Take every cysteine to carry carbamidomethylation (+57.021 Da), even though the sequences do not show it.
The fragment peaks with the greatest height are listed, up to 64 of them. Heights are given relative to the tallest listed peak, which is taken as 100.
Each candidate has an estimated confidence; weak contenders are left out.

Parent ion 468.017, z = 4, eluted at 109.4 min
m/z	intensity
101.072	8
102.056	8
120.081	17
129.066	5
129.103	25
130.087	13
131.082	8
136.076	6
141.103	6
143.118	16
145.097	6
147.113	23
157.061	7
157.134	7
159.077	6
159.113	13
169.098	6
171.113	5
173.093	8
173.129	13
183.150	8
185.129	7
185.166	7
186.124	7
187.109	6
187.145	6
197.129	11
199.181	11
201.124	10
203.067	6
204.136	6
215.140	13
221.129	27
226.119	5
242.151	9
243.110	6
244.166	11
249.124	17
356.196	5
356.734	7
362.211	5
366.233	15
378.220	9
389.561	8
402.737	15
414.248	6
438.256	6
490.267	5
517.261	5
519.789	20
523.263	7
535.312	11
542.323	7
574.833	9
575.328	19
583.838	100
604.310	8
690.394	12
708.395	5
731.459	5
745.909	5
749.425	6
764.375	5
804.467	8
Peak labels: 147.113 [y1 +K]; 244.166 [y2 +P]; 186.124 [y5+++ +VRG]; 356.734 [y6++ +R]; 414.248 [y7++ +D]; 535.312 [y9++ +LE]; 583.838 [y10++ +P]; 389.561 [y10+++]; 690.394 [y12++ +NV]; 249.124 [b2 +TF]; 362.211 [b3 +I]; 490.267 [b4 +Q]; 604.310 [b5 +N]; 129.103 [y1-H2O]; 130.087 [y1-NH3]; 574.833 [y10-H2O++]; 575.328 [y10-NH3++]; 745.909 [y13-NH3++]; 221.129 [a2]; 197.129 [int(VP)]; 242.151 [int(IQ)]; 243.110 [int(QN)]; 356.196 [int(IQN)]; 101.072 [imm Q]; 102.056 [imm E]; 120.081 [imm F]
Rank 1: TFIQNVPLEDRVRGPK
Est. probability: 0.99
Formula: C83H137N25O24
Measured neutral mass: 1868.039 Da
Order not fixed by the main ion series: T1-F2, L8-E9, V12-G14

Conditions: Organism: Homo sapiens. Sample conditions: material: colorectal tissue, microdissected cells (FFPE); clinical group: cancer. The fragmentation method was HCD.